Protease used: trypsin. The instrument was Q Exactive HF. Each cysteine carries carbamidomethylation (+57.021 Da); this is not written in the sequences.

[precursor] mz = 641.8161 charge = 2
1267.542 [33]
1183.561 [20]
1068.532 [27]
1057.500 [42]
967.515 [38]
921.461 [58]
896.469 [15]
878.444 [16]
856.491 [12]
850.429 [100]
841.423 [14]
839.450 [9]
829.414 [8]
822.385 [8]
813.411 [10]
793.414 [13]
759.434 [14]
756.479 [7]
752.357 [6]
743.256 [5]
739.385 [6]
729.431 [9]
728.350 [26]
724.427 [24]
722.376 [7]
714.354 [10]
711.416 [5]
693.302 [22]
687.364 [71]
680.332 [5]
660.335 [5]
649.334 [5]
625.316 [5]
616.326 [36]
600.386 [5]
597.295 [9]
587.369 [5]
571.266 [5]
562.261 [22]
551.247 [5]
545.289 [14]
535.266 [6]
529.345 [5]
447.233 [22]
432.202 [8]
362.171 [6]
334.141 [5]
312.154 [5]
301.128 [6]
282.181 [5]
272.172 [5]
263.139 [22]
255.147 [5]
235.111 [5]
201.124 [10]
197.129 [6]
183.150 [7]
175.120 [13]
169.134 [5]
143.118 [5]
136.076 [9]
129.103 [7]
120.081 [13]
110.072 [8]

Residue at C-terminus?
Arginine, written R.

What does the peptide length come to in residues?
A total of 11 residues.

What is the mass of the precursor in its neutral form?
Subtract 1.00728 from the m/z and multiply the result by 2: 1281.618 Da.

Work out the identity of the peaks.
175.120: y1+; 272.172: y2+; 432.202: y3+; 545.289: y4+; 616.326: y5+; 687.364: y6+; 850.429: y7+; 921.461: y8+; 1068.532: y9+; 1183.561: y10+; 362.171: b3+; 255.147: y2-NH3+; 235.111: int AY; 334.141: int DFA; 120.081: imm(F); 136.076: imm(Y)

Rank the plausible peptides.
  VDFAYAALCPR	0.99

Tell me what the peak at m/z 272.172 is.
The peak at m/z 272.172 comes from y2+, that is, the last 2 residues (PR), charge 1+.

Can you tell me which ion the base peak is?
You are looking at y7+ at m/z 850.429, which corresponds to the last 7 residues (YAALCPR), charge 1+.

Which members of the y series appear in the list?
y1, y2, y3, y4, y5, y6, y7, y8, y9 and y10.

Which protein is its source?
ATPTG10-like domain-containing protein (BN1205_030960, B9PZM9, Toxoplasma gondii), residues 76 to 86.